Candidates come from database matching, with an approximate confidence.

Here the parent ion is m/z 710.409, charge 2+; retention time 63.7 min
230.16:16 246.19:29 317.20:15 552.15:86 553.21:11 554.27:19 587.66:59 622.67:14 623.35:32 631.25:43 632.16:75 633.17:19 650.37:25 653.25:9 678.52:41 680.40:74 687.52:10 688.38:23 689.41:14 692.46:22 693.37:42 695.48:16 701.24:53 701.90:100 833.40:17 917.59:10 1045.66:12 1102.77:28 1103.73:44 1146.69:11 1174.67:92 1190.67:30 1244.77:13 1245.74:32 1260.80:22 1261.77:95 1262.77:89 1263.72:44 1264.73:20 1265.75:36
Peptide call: [+229.1629]-K[+229.1629]QAMQEAR
Match confidence: 98%
Chemical formula: C54[13C]8H108N16[15N]2O17S | Calculated mass: 1418.8070 Da | Matched intensity: 30% | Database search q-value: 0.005 | Measured neutral mass: 1418.803 Da
Peaks accounted for: 246.19 = y2 | 587.66 = b1 | 623.35 = b7 2+ | 687.52 = a2 | 688.38 = y6-NH3 | 701.90 = precursor-H2O 2+ | 833.40 = y7 | 917.59 = b4 | 1045.66 = b5 | 1146.69 = a6 | 1174.67 = b6 | 1245.74 = b7

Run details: Sample: Rattus norvegicus. Sample details: strain: Han Wistar (RjHan:WI); time: 12 weeks on diet; diet: CDAA and CSAA animals mixed in one TMT plex. The digestion used trypsin. Tandem mass spectra were obtained on Orbitrap Fusion Lumos by means of CID fragmentation. Fragment m/z values are accurate only to about 0.5.